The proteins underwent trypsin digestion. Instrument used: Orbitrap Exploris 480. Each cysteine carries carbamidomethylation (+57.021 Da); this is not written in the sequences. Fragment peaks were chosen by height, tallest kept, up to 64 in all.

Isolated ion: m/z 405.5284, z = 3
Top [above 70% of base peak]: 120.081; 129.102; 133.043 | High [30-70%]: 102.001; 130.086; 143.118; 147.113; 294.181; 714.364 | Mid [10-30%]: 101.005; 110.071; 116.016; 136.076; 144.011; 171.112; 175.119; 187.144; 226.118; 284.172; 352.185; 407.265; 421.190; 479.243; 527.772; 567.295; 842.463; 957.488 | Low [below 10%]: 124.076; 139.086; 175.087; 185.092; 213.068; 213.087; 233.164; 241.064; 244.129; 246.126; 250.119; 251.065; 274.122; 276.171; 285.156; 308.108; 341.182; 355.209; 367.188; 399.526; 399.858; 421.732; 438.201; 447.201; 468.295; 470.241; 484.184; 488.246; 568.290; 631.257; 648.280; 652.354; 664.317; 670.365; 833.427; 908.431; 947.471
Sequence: CPDKFCLFK
Confidence: 0.99
Calculated monoisotopic mass: 1213.5624 Da; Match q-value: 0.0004; Observed mass: 1213.563 Da; Specificity: one end was not made by the enzyme; Residues the ladder does not order: none
Fragment matches:
147.11 y1
294.18 y2
407.27 y3
567.30 y4
714.36 y5
842.46 y6
421.73 y6^2
957.49 y7
479.24 y7^2
527.77 y8^2
352.19 y8^3
648.28 b5
129.10 y1-H2O
130.09 y1-NH3
276.17 y2-H2O
470.24 y7-H2O^2
484.18 b4-NH3
631.26 b5-NH3
133.04 a1
399.53 p-H2O^3
185.09 int. PD-CO
213.09 int. PD
244.13 int. DK
246.13 int. CL-CO
274.12 int. CL
308.11 int. FC
341.18 int. PDK
421.19 int. FCL
488.25 int. PDKF
120.08 immonium F
399.86 p-H2O^3 M+1